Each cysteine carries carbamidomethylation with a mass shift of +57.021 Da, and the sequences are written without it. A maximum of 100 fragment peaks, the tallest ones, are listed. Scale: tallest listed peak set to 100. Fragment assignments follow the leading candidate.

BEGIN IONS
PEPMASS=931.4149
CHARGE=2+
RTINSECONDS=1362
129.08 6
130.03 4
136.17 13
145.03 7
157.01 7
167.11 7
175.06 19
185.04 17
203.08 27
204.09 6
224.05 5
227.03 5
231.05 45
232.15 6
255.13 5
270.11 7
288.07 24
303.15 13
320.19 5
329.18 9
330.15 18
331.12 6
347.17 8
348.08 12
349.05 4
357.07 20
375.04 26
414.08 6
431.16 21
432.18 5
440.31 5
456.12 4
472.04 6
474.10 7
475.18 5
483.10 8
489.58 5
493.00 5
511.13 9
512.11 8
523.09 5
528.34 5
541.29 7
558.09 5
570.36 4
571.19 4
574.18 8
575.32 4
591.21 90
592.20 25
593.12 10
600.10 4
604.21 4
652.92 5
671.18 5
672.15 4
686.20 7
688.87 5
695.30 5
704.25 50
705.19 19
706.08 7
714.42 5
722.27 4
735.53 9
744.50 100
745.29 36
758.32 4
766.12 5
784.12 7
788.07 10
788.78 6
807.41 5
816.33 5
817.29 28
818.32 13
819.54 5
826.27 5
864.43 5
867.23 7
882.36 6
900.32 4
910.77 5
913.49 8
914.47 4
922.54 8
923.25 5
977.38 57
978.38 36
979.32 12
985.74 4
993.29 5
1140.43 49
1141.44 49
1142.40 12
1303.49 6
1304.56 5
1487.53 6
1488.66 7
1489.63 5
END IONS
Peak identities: 175.06 y1 +R, 303.15 y2 +Q, 431.16 y3 +Q, 591.21 y4 +C, 704.25 y5 +I, 817.29 y6 +L, 977.38 y7 +C, 1140.43 y8 +Y, 1303.49 y9 +Y, 1487.53 y11 +PS, 744.50 y11^2+, 788.07 y12^2+ +S, 816.33 y13^2+ +G, 231.05 b2 +TE, 288.07 b3 +G, 375.04 b4 +S, 472.04 b5 +P, 722.27 b7 +SY, 157.01 y1-H2O, 414.08 y3-NH3, 574.18 y4-NH3, 270.11 b3-H2O, 357.07 b4-H2O, 541.29 b6-H2O, 867.23 b8-H2O, 203.08 a2, 347.17 a4, 922.54 precursor-H2O^2+, 432.18 y3 isotope, 575.32 y4-NH3 isotope, 592.20 y4 isotope, 705.19 y5 isotope, 818.32 y6 isotope, 978.38 y7 isotope, 1304.56 y9 isotope
Matches:
1. TEGSPSYYCLICQQR (prob. 99%)
Elemental formula: C78H120N22O27S2; Share of listed intensity explained: 61%; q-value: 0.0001; Stretches of unproven order: T1-E2

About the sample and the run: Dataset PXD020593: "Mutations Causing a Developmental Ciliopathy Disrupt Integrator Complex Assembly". Species in the dataset: Drosophila melanogaster and Homo sapiens. Conditions of this sample: strain: S2. Proteins were digested with trypsin. MS used: Orbitrap Fusion. Fragment m/z values are accurate only to about 0.5.